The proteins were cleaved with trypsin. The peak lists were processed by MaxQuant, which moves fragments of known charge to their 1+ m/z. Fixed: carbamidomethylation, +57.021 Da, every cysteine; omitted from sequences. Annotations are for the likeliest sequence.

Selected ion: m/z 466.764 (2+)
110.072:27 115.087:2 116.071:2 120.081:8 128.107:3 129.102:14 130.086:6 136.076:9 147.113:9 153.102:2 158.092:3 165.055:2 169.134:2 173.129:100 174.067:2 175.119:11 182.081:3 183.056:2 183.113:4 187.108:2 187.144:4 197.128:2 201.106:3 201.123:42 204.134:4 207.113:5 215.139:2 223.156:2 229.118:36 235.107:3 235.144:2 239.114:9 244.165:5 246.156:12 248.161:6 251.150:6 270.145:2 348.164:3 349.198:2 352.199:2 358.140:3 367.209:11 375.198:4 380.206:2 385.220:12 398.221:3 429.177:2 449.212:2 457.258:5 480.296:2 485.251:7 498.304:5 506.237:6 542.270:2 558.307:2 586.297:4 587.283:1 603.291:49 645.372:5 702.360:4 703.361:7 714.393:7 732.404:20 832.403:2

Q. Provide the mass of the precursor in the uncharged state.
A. It is 931.513 Da, since (m/z − 1.00728) × 2 gives that value.

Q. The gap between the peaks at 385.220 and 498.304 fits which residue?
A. The gap equals 113.084 and corresponds to leucine or isoleucine (L/I), which has a residue mass of 113.084.

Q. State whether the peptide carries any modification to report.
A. No modification to report.

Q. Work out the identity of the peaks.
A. 147.113 is y1 +K | 248.161 is y2 +T | 385.220 is y3 +H | 498.304 is y4 +L | 645.372 is y5 +F | 732.404 is y6 +S | 201.123 is b2 +SL | 129.102 is y1-H2O | 130.086 is y1-NH3 | 367.209 is y3-H2O | 480.296 is y4-H2O | 714.393 is y6-H2O | 183.113 is b2-H2O | 270.145 is b3-H2O | 173.129 is a2 | 207.113 is internal-SF-CO | 223.156 is internal-LH-CO | 235.107 is internal-SF | 239.114 is internal-HT | 251.150 is internal-LH | 352.199 is internal-LHT | 398.221 is internal-FLH | 485.251 is internal-SFLH | 110.072 is immonium H | 120.081 is immonium F

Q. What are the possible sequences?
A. SLSFLHTK
Estimated confidence: high

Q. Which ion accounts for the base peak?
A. The peak at m/z 173.129 comes from a2, that is, the first 2 residues (SL), charge 1+, minus CO.

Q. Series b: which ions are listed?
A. b2.

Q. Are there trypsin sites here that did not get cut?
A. No missed cleavages.

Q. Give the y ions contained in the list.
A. y1, y2, y3, y4, y5 and y6.